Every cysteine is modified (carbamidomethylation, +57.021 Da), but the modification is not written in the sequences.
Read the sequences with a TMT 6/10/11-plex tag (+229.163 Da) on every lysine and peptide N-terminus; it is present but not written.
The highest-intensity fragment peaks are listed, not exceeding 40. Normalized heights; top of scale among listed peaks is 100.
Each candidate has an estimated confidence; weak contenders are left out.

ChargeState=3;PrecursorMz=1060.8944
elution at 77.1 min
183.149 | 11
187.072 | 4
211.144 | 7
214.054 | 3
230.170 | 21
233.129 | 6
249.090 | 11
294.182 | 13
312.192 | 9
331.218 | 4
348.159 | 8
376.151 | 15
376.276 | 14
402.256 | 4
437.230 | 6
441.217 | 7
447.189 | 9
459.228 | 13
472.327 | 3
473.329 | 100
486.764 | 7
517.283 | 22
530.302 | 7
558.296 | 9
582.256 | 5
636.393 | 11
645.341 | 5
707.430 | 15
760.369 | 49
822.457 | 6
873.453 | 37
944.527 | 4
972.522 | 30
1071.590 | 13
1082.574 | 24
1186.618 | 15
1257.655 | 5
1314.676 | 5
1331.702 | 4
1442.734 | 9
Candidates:
1. TADQDLVVDAGQPLTM[+15.9949]VVPYDAYPK, confident, 99%
Calculated mass: 3179.6466 Da | Mass error: +4.6 ppm | Bonds covered: 18 of 24 | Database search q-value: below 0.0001 | From protein: Titin (Ttn, A2ASS6) | Position in protein: 14793-14817 | Species: Mus musculus | Order taken from the database: P13-V18, P19-Y20
Annotated peaks:
mz,ion
376.276,y1
473.329,y2
636.393,y3
707.430,y4
822.457,y5
1082.574,y7
331.218,b1
402.256,b2
517.283,b3
645.341,b4
760.369,b5
873.453,b6
972.522,b7
1071.590,b8
1186.618,b9
1257.655,b10
1314.676,b11
1442.734,b12
944.527,a7
183.149,PL-CO internal
187.072,AD internal
211.144,PL internal
249.090,TM[+15.9949] internal
294.182,PLT-H2O internal
312.192,PLT internal
348.159,TM[+15.9949]V internal
376.151,PYD internal
447.189,PYDA internal
459.228,PLTM[+15.9949] internal
558.296,PLTM[+15.9949]V internal
230.170,tag ion

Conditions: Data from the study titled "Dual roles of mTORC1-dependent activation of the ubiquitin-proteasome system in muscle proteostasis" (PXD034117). The sample was sourced from Mus musculus. The sample: material: skeletal muscle. The protease here was trypsin. What were the spectra measured on? Q Exactive HF.